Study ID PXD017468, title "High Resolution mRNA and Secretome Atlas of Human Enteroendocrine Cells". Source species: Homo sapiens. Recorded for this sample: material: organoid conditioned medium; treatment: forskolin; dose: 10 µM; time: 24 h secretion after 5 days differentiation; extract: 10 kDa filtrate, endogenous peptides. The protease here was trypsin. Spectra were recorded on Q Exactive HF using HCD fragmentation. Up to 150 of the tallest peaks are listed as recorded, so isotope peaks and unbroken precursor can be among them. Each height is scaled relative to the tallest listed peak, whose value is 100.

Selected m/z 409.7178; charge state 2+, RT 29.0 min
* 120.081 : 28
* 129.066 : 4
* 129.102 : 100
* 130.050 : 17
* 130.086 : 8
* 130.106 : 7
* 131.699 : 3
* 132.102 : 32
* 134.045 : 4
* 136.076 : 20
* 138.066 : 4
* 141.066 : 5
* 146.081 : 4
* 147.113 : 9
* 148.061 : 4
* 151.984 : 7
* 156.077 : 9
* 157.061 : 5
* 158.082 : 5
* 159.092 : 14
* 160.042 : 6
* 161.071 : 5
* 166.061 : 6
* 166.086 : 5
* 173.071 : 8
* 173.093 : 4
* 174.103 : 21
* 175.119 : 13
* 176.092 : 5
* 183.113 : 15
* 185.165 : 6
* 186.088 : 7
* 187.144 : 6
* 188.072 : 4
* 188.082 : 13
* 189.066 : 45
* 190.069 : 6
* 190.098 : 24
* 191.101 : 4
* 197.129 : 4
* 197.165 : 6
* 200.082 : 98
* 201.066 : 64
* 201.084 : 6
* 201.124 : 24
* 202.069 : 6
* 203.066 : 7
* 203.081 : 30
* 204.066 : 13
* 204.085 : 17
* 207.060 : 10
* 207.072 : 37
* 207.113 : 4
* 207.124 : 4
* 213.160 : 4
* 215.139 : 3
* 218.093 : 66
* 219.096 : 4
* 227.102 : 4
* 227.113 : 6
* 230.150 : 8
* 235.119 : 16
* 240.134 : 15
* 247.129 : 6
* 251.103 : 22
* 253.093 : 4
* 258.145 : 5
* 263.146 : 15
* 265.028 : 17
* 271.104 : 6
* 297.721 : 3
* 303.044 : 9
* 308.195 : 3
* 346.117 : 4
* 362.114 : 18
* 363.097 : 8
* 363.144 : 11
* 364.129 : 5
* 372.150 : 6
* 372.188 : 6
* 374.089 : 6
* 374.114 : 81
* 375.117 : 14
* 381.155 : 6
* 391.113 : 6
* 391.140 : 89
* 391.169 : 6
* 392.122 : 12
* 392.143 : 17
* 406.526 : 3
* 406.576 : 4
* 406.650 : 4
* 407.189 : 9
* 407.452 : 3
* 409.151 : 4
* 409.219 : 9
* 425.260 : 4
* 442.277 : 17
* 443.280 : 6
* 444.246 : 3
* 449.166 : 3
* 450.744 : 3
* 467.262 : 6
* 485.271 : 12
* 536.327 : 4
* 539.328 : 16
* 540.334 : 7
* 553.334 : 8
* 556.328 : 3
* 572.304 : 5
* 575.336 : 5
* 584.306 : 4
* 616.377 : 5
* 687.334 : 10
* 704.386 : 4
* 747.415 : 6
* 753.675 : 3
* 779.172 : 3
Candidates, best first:
- GGEKISDL (moderate, 75%)
- none of these (very weak, 25%)
Measured neutral mass: 817.421 Da
Labelled peaks:
132.102,y1
247.129,y2
372.188,b4
467.262,b5-H2O
485.271,b5
572.304,b6
575.336,y5
687.334,b7
704.386,y6